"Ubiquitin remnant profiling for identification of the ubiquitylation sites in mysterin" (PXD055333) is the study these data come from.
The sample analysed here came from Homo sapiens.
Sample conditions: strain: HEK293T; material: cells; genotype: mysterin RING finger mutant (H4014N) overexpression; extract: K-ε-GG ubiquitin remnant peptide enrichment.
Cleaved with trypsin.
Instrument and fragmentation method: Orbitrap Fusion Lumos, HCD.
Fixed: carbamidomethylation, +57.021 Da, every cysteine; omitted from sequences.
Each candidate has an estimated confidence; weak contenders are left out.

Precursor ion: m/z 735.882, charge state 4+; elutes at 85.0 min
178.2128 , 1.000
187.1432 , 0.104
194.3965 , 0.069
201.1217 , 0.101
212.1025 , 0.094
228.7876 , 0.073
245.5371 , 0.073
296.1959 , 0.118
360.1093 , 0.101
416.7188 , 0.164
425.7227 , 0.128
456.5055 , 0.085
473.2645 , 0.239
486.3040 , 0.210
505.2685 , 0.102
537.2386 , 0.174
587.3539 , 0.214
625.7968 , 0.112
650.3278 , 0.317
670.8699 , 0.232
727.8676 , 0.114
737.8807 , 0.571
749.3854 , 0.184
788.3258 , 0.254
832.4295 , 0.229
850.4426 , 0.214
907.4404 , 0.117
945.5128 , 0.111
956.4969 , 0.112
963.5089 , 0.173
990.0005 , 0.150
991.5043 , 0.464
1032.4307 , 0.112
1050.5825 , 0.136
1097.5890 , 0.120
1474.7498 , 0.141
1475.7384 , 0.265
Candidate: HIGNDIVTIVFQEPGSK[GG]PFCPTTIR - 0.90
Mods: a diglycine remnant of ubiquitin on K17 | Molecular formula: C131H206N36O39S | Calculated monoisotopic mass: 2939.4964 Da | Matched intensity: 49% | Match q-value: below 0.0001 | Protein: Signal-induced proliferation-associated protein 1 (SIPA1, Q96FS4) | Taxon: Homo sapiens | Observed mass: 2939.499 Da | Residues whose order the peaks leave open: H1-D5, V10-E13, P14-K17, P18-F19, P21-R25
Peaks accounted for:
201.1217 → internal VT
416.7188 → b8-H2O++
425.7227 → b8++
473.2645 → y4-NH3
537.2386 → b5
587.3539 → y5
650.3278 → b6
737.8807 → y12++
749.3854 → b7
832.4295 → b8-H2O
850.4426 → b8
945.5128 → b9-H2O
963.5089 → b9
991.5043 → y8
1097.5890 → b19++
1474.7498 → y12